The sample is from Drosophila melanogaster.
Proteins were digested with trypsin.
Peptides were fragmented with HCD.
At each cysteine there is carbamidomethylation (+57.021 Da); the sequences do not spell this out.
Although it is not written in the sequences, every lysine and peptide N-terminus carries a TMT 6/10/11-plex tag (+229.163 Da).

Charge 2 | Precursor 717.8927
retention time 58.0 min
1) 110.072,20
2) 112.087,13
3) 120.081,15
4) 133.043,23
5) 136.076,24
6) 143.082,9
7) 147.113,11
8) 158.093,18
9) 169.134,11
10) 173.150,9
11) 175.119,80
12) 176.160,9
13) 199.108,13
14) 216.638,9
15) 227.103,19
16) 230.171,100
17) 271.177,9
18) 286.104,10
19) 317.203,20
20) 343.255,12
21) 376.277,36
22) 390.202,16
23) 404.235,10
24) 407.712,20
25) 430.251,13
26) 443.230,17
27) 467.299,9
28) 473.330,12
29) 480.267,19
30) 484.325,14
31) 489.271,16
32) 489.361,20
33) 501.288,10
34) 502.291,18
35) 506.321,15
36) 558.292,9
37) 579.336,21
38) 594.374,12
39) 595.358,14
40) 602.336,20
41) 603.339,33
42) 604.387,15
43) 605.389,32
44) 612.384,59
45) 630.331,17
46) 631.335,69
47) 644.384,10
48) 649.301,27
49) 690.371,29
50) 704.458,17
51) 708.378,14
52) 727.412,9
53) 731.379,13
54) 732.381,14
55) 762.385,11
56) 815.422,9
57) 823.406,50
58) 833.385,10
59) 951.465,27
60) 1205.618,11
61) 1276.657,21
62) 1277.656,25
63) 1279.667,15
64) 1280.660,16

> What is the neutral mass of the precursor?
By the relation M = (m/z − 1.00728) × 2, M is 1433.771 Da.

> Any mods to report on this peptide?
No, none to report.

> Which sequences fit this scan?
SYVEDQPVLR
Probability correct: 99%

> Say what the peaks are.
y1 175.119
y4 484.325
y5 612.384
y6 727.412
b1 317.203
b2 480.267
b3 579.336
b4 708.378
b5 823.406
b6 951.465
y1-17 158.093
y2-17 271.177
y4-17 467.299
y5-17 595.358
b4-18 690.371
immonium R-17 112.087
immonium Y 136.076
whole tag 230.171

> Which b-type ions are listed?
b1, b2, b3, b4, b5 and b6.

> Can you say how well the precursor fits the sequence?
The calculated m/z is 717.8931, so the error is -0.6 ppm.

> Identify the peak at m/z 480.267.
The signal at m/z 480.267 is annotated b2: the first 2 residues (SY), charge 1+.